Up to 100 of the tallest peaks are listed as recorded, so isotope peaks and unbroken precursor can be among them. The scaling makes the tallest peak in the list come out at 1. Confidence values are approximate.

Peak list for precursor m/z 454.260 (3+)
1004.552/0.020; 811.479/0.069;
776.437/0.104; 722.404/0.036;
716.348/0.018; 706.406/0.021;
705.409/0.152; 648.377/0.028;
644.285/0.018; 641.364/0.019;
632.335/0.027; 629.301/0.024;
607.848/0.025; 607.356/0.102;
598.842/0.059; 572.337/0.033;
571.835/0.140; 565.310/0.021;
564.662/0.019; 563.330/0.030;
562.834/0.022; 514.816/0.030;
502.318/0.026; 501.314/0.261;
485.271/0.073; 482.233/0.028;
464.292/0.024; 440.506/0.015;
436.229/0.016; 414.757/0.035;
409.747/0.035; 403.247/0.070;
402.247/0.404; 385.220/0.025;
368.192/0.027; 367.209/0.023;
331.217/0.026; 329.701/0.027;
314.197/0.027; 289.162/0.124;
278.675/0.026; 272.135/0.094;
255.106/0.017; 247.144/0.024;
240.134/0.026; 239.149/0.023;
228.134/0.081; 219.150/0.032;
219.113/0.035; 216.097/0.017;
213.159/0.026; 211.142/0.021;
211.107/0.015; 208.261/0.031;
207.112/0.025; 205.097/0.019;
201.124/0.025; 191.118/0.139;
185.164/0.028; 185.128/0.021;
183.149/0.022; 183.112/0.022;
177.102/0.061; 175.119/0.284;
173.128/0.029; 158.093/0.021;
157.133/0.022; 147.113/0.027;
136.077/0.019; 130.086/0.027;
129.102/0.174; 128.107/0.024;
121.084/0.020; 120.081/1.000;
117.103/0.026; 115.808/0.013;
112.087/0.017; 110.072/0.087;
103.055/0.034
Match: FANTVGLVVERR, near certain, 98%
Mods: none | Formula: C60H101N19O17 | Calculated monoisotopic mass: 1359.7623 Da | Intensity explained: 47% | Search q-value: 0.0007 | Species: Homo sapiens | Observed mass: 1359.758 Da | Order taken from the database: G6-L7, V8-E10
Ion assignments:
* 112.087 = imm R-NH3
* 120.081 = imm F
* 121.084 = imm F isotope
* 158.093 = y1-NH3
* 173.128 = internal-TV-CO
* 175.119 = y1
* 183.112 = internal-TV-H2O
* 185.164 = internal-LV-CO
* 191.118 = a2
* 201.124 = internal-TV
* 213.159 = internal-LV
* 216.097 = internal-NT
* 219.113 = b2
* 314.197 = y2-NH3
* 329.701 = y5++
* 331.217 = y2
* 367.209 = internal-VER-H2O
* 385.220 = internal-VER
* 414.757 = y7++
* 464.292 = y8++
* 514.816 = y9++
* 562.834 = y10-H2O++
* 563.330 = y10-NH3++
* 571.835 = y10++
* 572.337 = y10++ isotope
* 598.842 = y11-NH3++
* 607.356 = y11++
* 811.479 = y7-NH3
Further peaks fit a co-eluting peptide: VQKEVAGFVLNR, 3+, precursor 453.93. Ions: b2 228.134, y2 289.162, y3 402.247, b4 485.271, y4 501.314, y6 705.409, y9 1004.552

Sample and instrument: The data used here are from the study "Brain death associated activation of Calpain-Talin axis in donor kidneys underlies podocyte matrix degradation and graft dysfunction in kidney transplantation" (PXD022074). The sample was taken from Homo sapiens. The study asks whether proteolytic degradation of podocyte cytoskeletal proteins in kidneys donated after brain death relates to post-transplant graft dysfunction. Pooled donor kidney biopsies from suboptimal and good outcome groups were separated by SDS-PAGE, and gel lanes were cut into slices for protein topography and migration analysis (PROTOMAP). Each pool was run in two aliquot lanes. Conditions of this sample: run type: fraction series; material: kidney cortex biopsy, pooled; fraction: gel slice 16. The peptides come from proteins digested with trypsin. Spectrometer: Q Exactive HF.